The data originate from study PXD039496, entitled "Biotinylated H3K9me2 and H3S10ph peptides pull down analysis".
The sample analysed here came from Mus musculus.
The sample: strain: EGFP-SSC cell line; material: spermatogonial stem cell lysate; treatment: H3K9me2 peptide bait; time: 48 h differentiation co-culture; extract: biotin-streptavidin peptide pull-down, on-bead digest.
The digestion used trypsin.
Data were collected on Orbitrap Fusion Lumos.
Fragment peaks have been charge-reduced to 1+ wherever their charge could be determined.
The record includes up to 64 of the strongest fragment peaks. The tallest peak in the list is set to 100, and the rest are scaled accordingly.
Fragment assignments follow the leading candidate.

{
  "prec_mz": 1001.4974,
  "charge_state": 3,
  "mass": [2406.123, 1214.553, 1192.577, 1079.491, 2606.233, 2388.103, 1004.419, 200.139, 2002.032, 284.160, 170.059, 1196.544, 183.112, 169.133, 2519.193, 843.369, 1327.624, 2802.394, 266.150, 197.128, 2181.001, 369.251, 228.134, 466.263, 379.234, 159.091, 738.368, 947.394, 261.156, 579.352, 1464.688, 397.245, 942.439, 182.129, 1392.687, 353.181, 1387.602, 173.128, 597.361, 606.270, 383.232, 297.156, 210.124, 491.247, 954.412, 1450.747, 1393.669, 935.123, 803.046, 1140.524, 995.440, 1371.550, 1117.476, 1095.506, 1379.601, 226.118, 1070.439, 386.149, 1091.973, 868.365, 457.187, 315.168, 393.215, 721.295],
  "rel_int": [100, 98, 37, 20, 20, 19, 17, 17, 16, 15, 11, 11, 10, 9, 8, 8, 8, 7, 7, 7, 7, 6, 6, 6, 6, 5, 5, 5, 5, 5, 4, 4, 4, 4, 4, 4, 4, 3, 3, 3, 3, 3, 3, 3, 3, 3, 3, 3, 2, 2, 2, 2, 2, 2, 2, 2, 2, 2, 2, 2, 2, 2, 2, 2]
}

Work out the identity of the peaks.
y2 +NK: 261.16
y4 +TE: 491.25
y5 +D: 606.27
y6 +D: 721.30
y8 +PE: 947.39
y9 +G: 1004.42
y11 +PI: 1214.55
y12 +I: 1327.62
y13 +H: 1464.69
y20: 2181.00
y22 +PQ: 2406.12
y23 +L: 2519.19
y24 +S: 2606.23
y26 +PV: 2802.39
b4: 397.25
b6 +SL: 597.36
y11-H2O: 1196.54
y22-H2O: 2388.10
y26-H2O(2+): 1392.69
b2-H2O: 183.11
b4-H2O: 379.23
b5-H2O: 466.26
b6-H2O: 579.35
a2: 173.13
a4: 369.25
PV-CO internal: 169.13
PV internal: 197.13
PQ internal: 226.12
SPV-H2O internal: 266.15
SPV internal: 284.16
PQC(cam) internal: 386.15
PQC(cam)A internal: 457.19

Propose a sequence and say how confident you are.
ISPVSLPQC(cam)ATGEVVHIPIGPEDDTENK
Assignment confidence: confident

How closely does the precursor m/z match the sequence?
Theoretical m/z = 1001.4974, thus error = 0.0 ppm.